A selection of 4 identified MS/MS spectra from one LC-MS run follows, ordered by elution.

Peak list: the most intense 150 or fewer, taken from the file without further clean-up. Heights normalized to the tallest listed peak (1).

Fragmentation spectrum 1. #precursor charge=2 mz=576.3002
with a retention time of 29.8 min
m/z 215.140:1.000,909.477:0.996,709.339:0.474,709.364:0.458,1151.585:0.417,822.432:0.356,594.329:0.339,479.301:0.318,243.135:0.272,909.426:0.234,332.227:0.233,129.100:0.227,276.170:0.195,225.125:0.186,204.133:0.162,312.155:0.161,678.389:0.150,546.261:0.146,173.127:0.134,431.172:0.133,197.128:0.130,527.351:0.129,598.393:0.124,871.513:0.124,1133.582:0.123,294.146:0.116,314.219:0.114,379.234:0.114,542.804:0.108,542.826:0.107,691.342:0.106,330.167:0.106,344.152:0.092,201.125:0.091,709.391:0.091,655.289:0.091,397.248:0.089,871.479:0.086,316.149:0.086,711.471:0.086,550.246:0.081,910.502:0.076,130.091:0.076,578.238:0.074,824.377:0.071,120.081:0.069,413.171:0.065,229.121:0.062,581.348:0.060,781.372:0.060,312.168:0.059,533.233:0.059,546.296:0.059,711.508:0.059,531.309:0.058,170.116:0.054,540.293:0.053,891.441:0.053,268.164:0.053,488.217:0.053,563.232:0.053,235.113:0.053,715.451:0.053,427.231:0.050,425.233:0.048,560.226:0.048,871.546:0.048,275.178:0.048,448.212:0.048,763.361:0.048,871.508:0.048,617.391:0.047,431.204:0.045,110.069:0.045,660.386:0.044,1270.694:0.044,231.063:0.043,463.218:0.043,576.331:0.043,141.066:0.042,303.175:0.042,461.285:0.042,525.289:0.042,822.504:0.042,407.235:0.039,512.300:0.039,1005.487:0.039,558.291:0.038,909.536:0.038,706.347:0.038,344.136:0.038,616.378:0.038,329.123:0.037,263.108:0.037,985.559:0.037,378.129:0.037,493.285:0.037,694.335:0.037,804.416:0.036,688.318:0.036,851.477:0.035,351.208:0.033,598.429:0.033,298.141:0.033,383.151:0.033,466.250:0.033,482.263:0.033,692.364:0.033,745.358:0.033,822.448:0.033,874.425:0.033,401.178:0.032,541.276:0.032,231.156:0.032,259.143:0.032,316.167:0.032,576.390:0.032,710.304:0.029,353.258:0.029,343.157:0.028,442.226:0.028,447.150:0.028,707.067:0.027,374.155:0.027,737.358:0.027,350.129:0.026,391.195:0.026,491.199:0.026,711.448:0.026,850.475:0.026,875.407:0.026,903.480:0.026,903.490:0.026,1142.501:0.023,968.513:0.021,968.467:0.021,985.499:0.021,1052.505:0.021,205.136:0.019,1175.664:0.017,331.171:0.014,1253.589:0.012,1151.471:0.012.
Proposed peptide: ELSLDDFKGK, probability 0.99
Precursor mass error: -1.0 ppm
Cleavages seen: 8 of 9
Stretches of unproven order: E1-L2
Assignments:
120.081 immonium F
201.125 int. LS
204.133 y2
205.136 y2 isotope
215.140 a2
225.125 b2-H2O
229.121 int. LD
231.063 int. DD
243.135 b2
276.170 int. FK
298.141 int. SLD-H2O
312.155 b3-H2O
314.219 y3-H2O
316.149 int. SLD
330.167 b3
331.171 b3 isotope
332.227 y3
378.129 int. DDF
425.233 b4-H2O
461.285 y4-H2O
479.301 y4
594.329 y5
655.289 b6-H2O
691.342 y6-H2O
709.364 y6
804.416 y7-H2O
822.432 y7
891.441 y8-H2O
909.477 y8
1005.487 b9

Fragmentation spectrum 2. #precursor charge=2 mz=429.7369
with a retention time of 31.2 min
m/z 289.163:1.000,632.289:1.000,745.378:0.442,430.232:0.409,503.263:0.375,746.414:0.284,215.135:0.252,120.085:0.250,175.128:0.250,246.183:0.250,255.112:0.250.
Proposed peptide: LLEVDNR, probability 0.99
Precursor mass error: -1.7 ppm
Cleavages seen: 4 of 6
Stretches of unproven order: V4-D5, N6-R7
Assignments:
289.163 y2
503.263 y4
632.289 y5
745.378 y6

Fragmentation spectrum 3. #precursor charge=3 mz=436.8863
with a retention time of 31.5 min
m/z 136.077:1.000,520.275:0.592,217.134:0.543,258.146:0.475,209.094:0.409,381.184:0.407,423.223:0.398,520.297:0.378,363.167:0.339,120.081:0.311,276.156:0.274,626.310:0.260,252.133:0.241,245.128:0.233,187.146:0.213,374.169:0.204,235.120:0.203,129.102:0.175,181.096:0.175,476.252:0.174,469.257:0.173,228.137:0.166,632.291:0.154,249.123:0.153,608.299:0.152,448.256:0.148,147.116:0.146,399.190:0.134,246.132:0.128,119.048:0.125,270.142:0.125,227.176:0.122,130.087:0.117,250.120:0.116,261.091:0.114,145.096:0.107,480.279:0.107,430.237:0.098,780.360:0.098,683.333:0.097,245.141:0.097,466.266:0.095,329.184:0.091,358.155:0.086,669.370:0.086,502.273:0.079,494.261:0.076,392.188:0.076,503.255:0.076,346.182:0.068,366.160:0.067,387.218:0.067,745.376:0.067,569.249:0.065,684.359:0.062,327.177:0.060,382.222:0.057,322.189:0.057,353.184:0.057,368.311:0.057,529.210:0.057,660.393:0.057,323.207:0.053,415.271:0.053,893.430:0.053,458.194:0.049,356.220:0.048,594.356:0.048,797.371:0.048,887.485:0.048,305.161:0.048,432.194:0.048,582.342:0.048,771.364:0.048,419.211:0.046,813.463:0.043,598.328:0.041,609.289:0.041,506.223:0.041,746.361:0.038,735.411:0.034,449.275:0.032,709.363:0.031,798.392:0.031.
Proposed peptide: EPATINYPFEK, probability 0.99
Precursor mass error: -2.1 ppm
Cleavages seen: 6 of 10
Stretches of unproven order: E1-T4, E10-K11
Assignments:
120.081 immonium F
129.102 y1-H2O
130.087 y1-NH3
136.077 immonium Y
209.094 b2-H2O
217.134 int. PF-CO
245.128 int. PF
252.133 y4-NH3^2+
258.146 y2-H2O
270.142 a3
276.156 y2
329.184 int. TIN
374.169 int. PFE
381.184 b4-H2O
399.190 b4
423.223 y3
494.261 b5-H2O
502.273 y4-H2O
503.255 y4-NH3
520.275 y4
608.299 b6-H2O
609.289 b6-NH3
626.310 b6
683.333 y5
771.364 b7-H2O
780.360 y6-NH3
797.371 y6
893.430 y7-NH3

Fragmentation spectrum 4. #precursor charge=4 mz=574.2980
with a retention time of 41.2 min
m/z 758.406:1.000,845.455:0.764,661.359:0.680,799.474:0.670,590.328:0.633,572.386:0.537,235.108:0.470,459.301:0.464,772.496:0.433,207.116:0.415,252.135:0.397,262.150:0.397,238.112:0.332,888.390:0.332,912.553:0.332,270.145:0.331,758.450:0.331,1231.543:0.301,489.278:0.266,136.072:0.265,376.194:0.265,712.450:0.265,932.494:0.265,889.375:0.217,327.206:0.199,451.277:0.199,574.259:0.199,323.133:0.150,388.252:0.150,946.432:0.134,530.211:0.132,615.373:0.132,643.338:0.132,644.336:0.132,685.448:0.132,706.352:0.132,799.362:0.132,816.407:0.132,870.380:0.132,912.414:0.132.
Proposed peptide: VWSRDEDITEYQSILAAAVK, probability 0.90
Precursor mass error: +1.7 ppm
Cleavages seen: 7 of 19
Stretches of unproven order: V1-D7, I8-E10, Y11-Q12, A17-K20
Assignments:
388.252 y4
459.301 y5
572.386 y6
685.448 y7
772.496 y8
870.380 b7-H2O
888.390 b7
1231.543 b10

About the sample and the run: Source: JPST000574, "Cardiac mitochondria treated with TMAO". The sample comes from Mus musculus. Protease for the digest: trypsin. Data were collected on TripleTOF 5600.